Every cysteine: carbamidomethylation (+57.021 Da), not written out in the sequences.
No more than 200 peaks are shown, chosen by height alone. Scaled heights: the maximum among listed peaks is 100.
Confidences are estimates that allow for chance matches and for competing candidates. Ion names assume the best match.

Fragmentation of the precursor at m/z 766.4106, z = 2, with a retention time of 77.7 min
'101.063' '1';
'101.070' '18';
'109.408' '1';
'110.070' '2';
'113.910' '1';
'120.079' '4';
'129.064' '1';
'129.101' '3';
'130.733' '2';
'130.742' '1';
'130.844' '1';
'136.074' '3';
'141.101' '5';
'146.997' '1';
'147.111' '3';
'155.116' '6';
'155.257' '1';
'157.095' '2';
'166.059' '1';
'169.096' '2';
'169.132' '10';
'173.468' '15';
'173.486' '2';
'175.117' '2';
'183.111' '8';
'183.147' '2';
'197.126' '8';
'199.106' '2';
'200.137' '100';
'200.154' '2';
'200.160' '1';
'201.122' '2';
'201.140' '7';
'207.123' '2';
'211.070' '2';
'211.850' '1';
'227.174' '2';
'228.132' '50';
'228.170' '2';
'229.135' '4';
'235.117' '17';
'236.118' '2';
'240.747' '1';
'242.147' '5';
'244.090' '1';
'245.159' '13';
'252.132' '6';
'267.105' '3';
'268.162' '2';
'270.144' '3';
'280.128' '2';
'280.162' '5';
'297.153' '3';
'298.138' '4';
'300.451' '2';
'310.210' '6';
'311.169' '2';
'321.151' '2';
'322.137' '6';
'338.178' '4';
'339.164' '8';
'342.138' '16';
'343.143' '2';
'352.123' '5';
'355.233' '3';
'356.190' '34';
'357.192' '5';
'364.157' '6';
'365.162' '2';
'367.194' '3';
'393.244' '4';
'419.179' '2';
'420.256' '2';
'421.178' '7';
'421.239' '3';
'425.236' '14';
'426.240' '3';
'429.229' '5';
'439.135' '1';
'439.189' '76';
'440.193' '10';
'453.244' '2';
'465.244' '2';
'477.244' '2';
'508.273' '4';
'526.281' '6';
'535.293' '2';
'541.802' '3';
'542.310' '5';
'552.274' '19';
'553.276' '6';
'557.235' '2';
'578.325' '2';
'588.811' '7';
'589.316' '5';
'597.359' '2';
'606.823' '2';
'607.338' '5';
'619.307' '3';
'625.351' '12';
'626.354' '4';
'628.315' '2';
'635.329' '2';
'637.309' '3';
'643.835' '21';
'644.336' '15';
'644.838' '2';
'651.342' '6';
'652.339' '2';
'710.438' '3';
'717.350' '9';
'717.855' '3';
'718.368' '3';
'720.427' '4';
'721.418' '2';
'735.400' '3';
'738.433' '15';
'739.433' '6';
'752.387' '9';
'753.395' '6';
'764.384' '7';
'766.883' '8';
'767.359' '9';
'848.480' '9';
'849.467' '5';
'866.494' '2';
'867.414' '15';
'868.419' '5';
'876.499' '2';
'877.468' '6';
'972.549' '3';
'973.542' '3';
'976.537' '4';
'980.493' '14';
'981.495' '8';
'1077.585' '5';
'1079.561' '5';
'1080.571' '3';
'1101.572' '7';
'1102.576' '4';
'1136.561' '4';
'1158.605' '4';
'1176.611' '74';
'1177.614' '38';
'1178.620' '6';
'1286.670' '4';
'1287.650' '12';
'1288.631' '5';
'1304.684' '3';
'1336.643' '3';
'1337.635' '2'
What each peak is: 200.137 a2, 439.189 y4, 1176.611 y11, 228.132 b2, 1177.614 y11 M+1, 356.190 b3, 643.835 y12-H2O++, 552.274 y5, 101.070 immonium Q, 235.117 int. PH, 342.138 y3, 867.414 y8, 644.336 y12-H2O++ M+1, 980.493 y9, 425.236 int. PVLD, 625.351 int. PVLDTV, 1287.650 y12-NH3, 440.193 y4 M+1, 169.132 int. PV-CO, 752.387 y7, 197.126 int. PV, 183.111 int. TV-H2O, 981.495 y9 M+1, 339.164 b3-NH3, 421.178 y4-H2O, 588.811 y11++, 553.276 y5 M+1, 753.395 y7 M+1, 364.157 int. PHE, 651.342 y6, 1178.620 y11 M+2, 310.210 int. PVL, 526.281 int. PVLDT, 242.147 int. IQ, 589.316 y11++ M+1, 1079.561 y10, 429.229 int. VLDT, 868.419 y8 M+1, 357.192 b3 M+1, 1158.605 y11-H2O, 229.135 b2 M+1, 626.354 int. PVLDTV M+1, 338.178 b3-H2O, 1286.670 y12-H2O, 1304.684 y12, 1080.571 y10 M+1, 267.105 int. HE, 426.240 int. PVLD M+1, 343.143 y3 M+1, 110.070 immonium H, 453.244 b4, 644.838 y12-H2O++ M+2, 477.244 int. LPHE, 365.162 int. PHE M+1, 207.123 int. PH-CO, 201.122 int. TV, 236.118 int. PH M+1
Likeliest peptide: NIQPVLDTVLPHEG (high, 99%)
Elemental formula: C68H110N18O22 | Calculated monoisotopic mass: 1530.8042 Da | Precursor error: +1.6 ppm | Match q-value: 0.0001 | Order taken from the database: N1-I2, H12-G14

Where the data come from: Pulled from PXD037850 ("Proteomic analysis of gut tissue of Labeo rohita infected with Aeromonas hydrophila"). The sample was prepared from Labeo rohita. Sample details: material: intestine tissue; treatment: vehicle (PBS injection); time: 48 hours post infection. The protein sample was treated with trypsin for digestion. Instrument: Orbitrap Fusion; fragmentation: HCD.